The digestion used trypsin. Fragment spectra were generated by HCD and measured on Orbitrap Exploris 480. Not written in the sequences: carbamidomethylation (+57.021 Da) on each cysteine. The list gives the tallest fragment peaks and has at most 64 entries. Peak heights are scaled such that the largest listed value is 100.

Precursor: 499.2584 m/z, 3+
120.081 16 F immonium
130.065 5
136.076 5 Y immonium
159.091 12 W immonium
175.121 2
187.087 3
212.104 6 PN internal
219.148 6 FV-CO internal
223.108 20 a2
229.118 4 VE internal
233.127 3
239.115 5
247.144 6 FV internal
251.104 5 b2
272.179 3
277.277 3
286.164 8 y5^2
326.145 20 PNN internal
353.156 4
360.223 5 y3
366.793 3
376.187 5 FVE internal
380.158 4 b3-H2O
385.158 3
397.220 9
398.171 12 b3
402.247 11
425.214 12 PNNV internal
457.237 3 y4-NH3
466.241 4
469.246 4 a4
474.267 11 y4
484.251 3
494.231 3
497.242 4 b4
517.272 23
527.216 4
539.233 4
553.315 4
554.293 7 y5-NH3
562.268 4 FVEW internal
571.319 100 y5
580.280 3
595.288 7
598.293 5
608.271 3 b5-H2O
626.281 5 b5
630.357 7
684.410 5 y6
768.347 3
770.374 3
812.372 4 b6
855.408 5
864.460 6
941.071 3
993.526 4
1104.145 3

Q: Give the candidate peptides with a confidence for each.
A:
* SYFVEWIPNNVK - near certain

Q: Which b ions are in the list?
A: b2, b3, b4, b5 and b6.